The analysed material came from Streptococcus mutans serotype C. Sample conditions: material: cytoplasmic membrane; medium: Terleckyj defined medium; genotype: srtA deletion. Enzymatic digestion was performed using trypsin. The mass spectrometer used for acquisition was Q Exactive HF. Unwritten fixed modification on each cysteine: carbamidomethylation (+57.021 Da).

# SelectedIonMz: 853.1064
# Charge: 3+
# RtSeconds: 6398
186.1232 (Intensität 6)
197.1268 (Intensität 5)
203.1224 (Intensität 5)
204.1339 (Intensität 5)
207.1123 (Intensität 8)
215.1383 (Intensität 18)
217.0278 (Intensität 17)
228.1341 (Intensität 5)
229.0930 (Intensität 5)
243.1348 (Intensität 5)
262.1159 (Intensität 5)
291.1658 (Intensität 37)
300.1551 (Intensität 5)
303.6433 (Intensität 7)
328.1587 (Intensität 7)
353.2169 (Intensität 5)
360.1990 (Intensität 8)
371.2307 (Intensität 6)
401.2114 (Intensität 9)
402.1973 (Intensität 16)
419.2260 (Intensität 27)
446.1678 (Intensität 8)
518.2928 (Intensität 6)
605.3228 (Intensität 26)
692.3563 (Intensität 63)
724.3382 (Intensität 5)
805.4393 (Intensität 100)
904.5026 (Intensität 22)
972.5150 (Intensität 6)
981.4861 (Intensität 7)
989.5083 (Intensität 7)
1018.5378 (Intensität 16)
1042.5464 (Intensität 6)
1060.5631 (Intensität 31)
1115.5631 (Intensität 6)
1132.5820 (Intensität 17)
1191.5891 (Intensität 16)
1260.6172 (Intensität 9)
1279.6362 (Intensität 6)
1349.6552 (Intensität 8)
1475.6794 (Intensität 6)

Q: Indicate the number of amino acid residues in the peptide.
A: Number of residues: 24.

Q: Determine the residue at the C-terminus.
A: K = lysine.

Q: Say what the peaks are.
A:
204.1339 → y2
291.1658 → y3
419.2260 → y4
518.2928 → y5
605.3228 → y6
692.3563 → y7
805.4393 → y8
904.5026 → y9
1132.5820 → y11
243.1348 → b2
300.1551 → b3
1060.5631 → b10
186.1232 → y2-H2O
401.2114 → y4-H2O
402.1973 → y4-NH3
1115.5631 → y11-NH3
1349.6552 → y13-NH3
1042.5464 → b10-H2O
1260.6172 → b12-H2O
215.1383 → a2
228.1341 → int. VQ
229.0930 → int. NN
262.1159 → int. FN
328.1587 → int. NNV

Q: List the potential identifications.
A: ELGVKVEFSAMSFNNVLSSVQSGK (99%)